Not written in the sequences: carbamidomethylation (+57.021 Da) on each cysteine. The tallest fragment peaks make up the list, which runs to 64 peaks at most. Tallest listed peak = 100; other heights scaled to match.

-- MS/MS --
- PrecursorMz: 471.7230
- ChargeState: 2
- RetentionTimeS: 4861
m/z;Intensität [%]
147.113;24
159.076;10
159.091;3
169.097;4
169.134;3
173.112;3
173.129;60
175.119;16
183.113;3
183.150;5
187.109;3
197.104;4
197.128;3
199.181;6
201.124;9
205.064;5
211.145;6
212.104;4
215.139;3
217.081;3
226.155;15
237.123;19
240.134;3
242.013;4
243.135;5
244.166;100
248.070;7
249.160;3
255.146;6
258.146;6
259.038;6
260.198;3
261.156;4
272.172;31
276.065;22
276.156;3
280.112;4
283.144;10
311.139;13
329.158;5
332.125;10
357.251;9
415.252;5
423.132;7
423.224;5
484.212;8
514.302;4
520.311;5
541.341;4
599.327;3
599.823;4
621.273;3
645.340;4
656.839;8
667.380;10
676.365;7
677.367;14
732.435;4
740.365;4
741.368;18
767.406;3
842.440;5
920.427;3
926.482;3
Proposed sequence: DCFYIPK
How sure: 99%
Modifications: only the fixed ones
Chemical formula: C44H63N9O12S
Bond coverage: 5 of 6
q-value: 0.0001
From protein: Kynureninase (Kynu, P70712)
Location: 44-50
Taxon: Rattus norvegicus
Observed mass: 941.431 Da
Assignments:
* 147.11 = y1
* 244.17 = y2
* 357.25 = y3
* 520.31 = y4
* 667.38 = y5
* 276.07 = b2
* 423.13 = b3
* 226.16 = y2-H2O
* 248.07 = a2

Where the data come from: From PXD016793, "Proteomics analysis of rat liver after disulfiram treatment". Origin (species): Rattus norvegicus. Liver homogenized in sodium deoxycholate buffer, reduced/alkylated (TCEP, chloroacetamide), trypsin digested, SDB-RPS StageTip cleanup; nanoLC C18 120 min gradient, Q Exactive HF-X DDA top20 HCD positive mode; MaxQuant LFQ. Sample conditions: strain: Sprague-Dawley; material: liver; treatment: disulfiram; dose: 100 mg/kg body weight; medium: standard diet; time: 12 weeks. For digestion, trypsin was used. Fragmentation: HCD.